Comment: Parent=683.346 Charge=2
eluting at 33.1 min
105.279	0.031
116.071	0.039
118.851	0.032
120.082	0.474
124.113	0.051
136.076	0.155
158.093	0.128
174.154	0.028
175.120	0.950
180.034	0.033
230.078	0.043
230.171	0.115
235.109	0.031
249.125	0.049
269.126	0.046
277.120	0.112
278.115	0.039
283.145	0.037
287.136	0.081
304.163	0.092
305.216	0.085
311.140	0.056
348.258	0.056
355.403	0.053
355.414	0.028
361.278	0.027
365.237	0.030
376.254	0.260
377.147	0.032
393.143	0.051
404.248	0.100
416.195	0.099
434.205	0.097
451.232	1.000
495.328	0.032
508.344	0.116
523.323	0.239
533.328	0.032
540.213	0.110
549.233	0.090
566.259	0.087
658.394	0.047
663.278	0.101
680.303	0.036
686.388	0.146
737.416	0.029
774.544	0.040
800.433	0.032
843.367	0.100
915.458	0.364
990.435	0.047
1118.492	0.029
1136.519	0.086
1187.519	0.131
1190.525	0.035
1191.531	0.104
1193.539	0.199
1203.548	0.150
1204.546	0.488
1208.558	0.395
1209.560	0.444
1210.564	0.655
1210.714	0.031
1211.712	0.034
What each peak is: 120.082 -> imm(F) | 136.076 -> imm(Y) | 158.093 -> y1-NH3 | 175.120 -> y1 | 230.078 -> internal-ND | 249.125 -> internal-FE-CO | 277.120 -> internal-FE | 278.115 -> internal-YN | 283.145 -> internal-FY-CO | 287.136 -> y2-NH3 | 304.163 -> y2 | 305.216 -> cleaved tag | 311.140 -> internal-FY | 348.258 -> a1 | 376.254 -> b1 | 377.147 -> internal-NDF | 393.143 -> internal-YND | 434.205 -> y3-NH3 | 451.232 -> y3 | 495.328 -> a2 | 523.323 -> b2 | 540.213 -> internal-FYND | 549.233 -> y4-NH3 | 566.259 -> y4 | 658.394 -> a3 | 663.278 -> y5-NH3 | 680.303 -> y5 | 686.388 -> b3 | 800.433 -> b4 | 843.367 -> y6 | 915.458 -> b5 | 990.435 -> y7
Sequence: [+304.2071]-AFYNDFER
P(correct): 99%
PTMs: a TMTpro tag on the N-terminus; Chemical formula: C57[13C]7H89N13[15N]2O18; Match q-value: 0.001; Source protein: Polyunsaturated fatty acid 5-lipoxygenase (Alox5, P48999); Protein positions: 41-48; Taxon: Mus musculus; Measured neutral mass: 1364.677 Da

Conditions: The sample was taken from Mus musculus. Conditions of this sample: run type: fraction series; material: white adipose tissue; fraction: basic pH reverse phase fraction 26. The digest was prepared with trypsin. MS instrument: Q Exactive HF | fragmentation: HCD.